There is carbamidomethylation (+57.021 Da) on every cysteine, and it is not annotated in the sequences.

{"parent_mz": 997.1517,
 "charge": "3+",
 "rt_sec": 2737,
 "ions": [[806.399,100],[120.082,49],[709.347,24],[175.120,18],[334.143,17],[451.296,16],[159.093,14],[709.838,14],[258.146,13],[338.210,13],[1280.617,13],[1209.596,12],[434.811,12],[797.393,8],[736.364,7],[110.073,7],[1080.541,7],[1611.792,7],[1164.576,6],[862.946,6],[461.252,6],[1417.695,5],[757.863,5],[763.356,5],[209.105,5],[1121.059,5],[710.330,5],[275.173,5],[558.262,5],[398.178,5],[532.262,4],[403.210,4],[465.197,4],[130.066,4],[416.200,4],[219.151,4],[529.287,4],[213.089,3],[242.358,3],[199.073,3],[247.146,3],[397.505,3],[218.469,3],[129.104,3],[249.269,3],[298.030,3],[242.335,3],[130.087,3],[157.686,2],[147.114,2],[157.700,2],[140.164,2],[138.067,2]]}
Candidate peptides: {"ADFVETSELWSLPPHAETATASSTWQK": "90%"}
Modifications: none; Elemental formula: C134H197N33O45; Calculated monoisotopic mass: 2988.4141 Da; Precursor error: +6.4 ppm; Protein: Nuclear receptor-binding factor 2 (NRBF2, Q96F24); Precursor neutral mass: 2988.433 Da; Order taken from the database: A1-F3, V4-S11, T18-A21, S22-T24
What each peak is:
147.114 → y1
275.173 → y2
461.252 → y3
736.364 → y6
1080.541 → y10
1209.596 → y11
1280.617 → y12
1417.695 → y13
709.347 → y13^2+
757.863 → y14^2+
1611.792 → y15
806.399 → y15^2+
862.946 → y16^2+
334.143 → b3
129.104 → y1-18
130.087 → y1-17
258.146 → y2-17
532.262 → y10-17^2+
797.393 → y15-18^2+
209.105 → int. HA
219.151 → int. FV-28
247.146 → int. FV
403.210 → int. PPHA
110.073 → immonium H
120.082 → immonium F
159.093 → immonium W

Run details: Species of origin: Homo sapiens. Peptide fragmentation: HCD.